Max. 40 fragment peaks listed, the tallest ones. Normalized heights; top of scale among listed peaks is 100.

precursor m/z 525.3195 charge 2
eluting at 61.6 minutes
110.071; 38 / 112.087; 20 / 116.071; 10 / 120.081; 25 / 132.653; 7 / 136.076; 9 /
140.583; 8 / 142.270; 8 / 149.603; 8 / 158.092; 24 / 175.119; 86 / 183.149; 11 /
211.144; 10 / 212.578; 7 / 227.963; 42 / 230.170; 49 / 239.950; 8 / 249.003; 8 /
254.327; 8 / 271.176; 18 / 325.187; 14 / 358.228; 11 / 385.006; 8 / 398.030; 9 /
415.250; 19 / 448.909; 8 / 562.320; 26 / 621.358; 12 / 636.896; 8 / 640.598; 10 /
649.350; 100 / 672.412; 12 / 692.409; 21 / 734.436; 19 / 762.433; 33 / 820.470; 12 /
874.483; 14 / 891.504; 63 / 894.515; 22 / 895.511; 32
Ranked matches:
- (+229.16)-QGFSILR, 0.98
Chemical formula: C45[13C]4H81N12[15N]O12; Error: +1.2 ppm; Matched intensity: 54%; Protein match: E3 SUMO-protein ligase RanBP2 (Nup358, A0A0B4K7J2); Residues: 670-676; Protein's organism: Drosophila melanogaster; Neutral mass: 1048.624 Da
Fragment ions: 112.087 (imm(R-NH3)) | 120.081 (imm(F)) | 158.092 (y1-NH3) | 175.119 (y1) | 230.170 (whole tag) | 271.176 (y2-NH3) | 358.228 (b1) | 415.250 (b2) | 562.320 (b3) | 621.358 (a4) | 649.350 (b4) | 692.409 (y6) | 734.436 (a5) | 762.433 (b5)

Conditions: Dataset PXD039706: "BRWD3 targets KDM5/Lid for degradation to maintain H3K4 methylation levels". Sample origin: Drosophila melanogaster. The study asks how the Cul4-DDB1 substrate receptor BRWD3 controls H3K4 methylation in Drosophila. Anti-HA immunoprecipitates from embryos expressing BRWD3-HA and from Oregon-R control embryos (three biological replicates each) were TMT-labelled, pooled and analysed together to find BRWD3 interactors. Protein digestion was performed with trypsin. Spectra were recorded on Orbitrap Fusion using HCD fragmentation.